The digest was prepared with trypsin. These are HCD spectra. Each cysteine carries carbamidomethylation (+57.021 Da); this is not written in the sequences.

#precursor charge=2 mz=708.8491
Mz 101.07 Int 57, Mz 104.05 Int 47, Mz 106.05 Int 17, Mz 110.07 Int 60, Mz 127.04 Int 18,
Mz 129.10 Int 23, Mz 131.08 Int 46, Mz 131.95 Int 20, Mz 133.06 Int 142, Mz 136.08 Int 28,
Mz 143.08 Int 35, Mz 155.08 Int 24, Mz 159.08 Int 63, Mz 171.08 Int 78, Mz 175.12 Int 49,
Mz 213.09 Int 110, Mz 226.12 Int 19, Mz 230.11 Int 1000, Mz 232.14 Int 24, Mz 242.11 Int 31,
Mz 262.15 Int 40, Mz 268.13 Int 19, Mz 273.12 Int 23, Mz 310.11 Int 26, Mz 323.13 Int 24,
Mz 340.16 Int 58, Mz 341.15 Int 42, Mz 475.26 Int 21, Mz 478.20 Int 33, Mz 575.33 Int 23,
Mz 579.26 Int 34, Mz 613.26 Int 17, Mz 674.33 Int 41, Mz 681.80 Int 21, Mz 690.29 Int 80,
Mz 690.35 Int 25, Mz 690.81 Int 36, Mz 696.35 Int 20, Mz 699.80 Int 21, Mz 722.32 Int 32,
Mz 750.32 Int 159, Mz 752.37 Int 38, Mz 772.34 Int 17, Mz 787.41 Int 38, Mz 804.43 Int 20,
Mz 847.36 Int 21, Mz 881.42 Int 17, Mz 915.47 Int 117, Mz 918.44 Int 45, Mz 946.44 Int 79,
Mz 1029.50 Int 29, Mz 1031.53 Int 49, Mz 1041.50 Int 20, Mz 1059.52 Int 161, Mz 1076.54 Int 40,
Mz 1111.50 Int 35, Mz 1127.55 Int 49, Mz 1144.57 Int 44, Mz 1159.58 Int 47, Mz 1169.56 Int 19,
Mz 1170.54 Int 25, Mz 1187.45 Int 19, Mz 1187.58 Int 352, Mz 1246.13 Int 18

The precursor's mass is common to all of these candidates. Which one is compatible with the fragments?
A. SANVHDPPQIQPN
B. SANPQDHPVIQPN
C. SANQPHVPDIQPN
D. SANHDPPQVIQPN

SANPQDHPVIQPN, option B.

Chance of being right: 0.99
Matched peaks: 101.07 = imm. Q, 110.07 = imm. H, 131.08 = a2, 133.06 = y1, 159.08 = b2, 213.09 = y2-NH3, 226.12 = internal-PQ, 230.11 = y2, 273.12 = b3, 340.16 = y3-H2O, 341.15 = y3-NH3, 478.20 = internal-PQDH, 613.26 = b6, 674.33 = internal-PQDHPV, 722.32 = a7, 750.32 = b7, 787.41 = y7-NH3, 804.43 = y7, 847.36 = b8, 918.44 = a9, 946.44 = b9, 1029.50 = y9-H2O, 1031.53 = a10, 1041.50 = b10-H2O, 1059.52 = b10, 1127.55 = y10-NH3, 1144.57 = y10, 1159.58 = a11, 1169.56 = b11-H2O, 1170.54 = b11-NH3, 1187.58 = b11